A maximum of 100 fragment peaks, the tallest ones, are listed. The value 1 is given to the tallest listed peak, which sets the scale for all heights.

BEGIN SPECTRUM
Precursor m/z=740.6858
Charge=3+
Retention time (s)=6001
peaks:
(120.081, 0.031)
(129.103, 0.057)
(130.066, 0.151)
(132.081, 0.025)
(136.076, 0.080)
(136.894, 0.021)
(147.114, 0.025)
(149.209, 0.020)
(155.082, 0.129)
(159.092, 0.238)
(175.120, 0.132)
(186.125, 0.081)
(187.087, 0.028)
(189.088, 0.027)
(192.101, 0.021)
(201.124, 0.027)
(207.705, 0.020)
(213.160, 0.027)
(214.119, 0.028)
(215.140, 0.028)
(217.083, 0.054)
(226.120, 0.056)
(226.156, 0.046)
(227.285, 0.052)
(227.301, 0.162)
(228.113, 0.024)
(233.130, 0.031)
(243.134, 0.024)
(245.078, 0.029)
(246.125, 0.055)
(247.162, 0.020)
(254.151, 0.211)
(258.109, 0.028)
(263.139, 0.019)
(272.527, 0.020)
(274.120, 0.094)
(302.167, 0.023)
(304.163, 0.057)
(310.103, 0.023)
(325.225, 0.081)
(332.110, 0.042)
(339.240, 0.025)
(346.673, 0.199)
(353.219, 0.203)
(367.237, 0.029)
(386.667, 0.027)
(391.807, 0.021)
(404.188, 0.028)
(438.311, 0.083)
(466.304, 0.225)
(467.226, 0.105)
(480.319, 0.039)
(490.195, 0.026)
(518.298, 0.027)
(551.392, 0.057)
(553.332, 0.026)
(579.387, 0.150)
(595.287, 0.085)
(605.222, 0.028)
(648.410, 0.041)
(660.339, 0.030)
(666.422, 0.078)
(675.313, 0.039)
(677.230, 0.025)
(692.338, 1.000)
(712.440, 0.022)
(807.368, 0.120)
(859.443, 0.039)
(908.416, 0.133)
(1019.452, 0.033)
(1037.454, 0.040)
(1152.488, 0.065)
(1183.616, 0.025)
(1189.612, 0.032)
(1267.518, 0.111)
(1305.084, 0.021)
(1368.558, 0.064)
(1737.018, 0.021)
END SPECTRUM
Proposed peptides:
1. PGVVLLSWTDDETDPQYER, secure
Molecular formula: C98H146N24O35; Error: -1.2 ppm; Explained intensity: 76%; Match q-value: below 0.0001; Neutral mass: 2219.036 Da; Stretches of unproven order: P1-G2
Marked peaks: immonium Y = 136.076, b2 = 155.082, immonium W = 159.092, y1 = 175.120, int. TD-CO = 189.088, int. LS = 201.124, int. VL = 213.160, int. TD = 217.083, int. PQ = 226.120, a3 = 226.156, int. DE = 245.078, int. SW-CO = 246.125, b3 = 254.151, int. SW = 274.120, y2 = 304.163, a4 = 325.225, int. TDD = 332.110, y5++ = 346.673, b4 = 353.219, y6++ = 404.188, a5 = 438.311, b5 = 466.304, y3 = 467.226, int. SWTD = 490.195, a6 = 551.392, b6 = 579.387, y4 = 595.287, b7-H2O = 648.410, b7 = 666.422, y5-NH3 = 675.313, y5 = 692.338, y6 = 807.368, y7 = 908.416, y8-H2O = 1019.452, y8 = 1037.454, y9 = 1152.488, b11 = 1183.616, y10 = 1267.518, y11 = 1368.558

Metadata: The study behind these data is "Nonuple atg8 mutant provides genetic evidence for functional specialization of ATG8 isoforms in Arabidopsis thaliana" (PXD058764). Sample from Arabidopsis thaliana. Sample conditions: strain: Col-0; material: seedlings, 7-day-old; extract: streptavidin pull-down of biotinylated proteins, on-bead trypsin digest. Proteins were cut into peptides with trypsin. Instrument: Orbitrap Exploris 480 (fragmentation by HCD).